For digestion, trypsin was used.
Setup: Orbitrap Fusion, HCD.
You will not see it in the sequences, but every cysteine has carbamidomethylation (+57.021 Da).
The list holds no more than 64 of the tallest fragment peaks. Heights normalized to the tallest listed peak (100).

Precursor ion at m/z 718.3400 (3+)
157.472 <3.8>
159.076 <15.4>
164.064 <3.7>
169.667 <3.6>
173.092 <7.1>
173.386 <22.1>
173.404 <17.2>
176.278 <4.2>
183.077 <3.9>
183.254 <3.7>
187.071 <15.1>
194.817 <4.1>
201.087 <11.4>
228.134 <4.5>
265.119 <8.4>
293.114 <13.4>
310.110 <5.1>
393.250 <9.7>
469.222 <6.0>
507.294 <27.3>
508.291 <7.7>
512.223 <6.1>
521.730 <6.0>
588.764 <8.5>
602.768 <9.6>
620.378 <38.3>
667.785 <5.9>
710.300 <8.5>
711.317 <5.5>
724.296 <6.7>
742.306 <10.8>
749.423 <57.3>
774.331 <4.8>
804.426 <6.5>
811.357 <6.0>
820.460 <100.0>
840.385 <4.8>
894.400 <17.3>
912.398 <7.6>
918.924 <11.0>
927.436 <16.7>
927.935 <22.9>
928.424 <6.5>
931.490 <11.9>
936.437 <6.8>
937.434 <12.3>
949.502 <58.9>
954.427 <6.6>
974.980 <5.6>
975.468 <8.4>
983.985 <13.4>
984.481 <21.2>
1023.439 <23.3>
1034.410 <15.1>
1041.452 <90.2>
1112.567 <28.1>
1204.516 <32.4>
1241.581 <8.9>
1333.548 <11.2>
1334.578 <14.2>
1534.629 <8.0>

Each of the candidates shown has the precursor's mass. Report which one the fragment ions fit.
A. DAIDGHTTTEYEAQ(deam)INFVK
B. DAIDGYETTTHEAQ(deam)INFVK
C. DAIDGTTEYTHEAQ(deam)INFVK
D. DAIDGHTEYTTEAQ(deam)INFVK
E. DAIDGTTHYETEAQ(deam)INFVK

Answer A: DAIDGHTTTEYEAQ(deam)INFVK.

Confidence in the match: almost certain
Identified fragments: 393.250 -> y3+ | 507.294 -> y4+ | 620.378 -> y5+ | 749.423 -> y6+ | 820.460 -> y7+ | 949.502 -> y8+ | 1112.567 -> y9+ | 927.436 -> y16++ | 983.985 -> y17++ | 187.071 -> b2+ | 811.357 -> b8+ | 912.398 -> b9+ | 1041.452 -> b10+ | 1204.516 -> b11+ | 602.768 -> b11++ | 1333.548 -> b12+ | 954.427 -> b17++ | 931.490 -> y8-H2O+ | 918.924 -> y16-NH3++ | 974.980 -> y17-H2O++ | 975.468 -> y17-NH3++ | 894.400 -> b9-H2O+ | 1023.439 -> b10-H2O+ | 512.223 -> b10-H2O++ | 159.076 -> a2+ | 173.092 -> internal-EA-CO | 183.077 -> internal-EA-H2O | 201.087 -> internal-EA | 228.134 -> internal-IN | 265.119 -> internal-EY-CO | 293.114 -> internal-EY | 927.935 -> y16++ M+1 | 984.481 -> y17++ M+1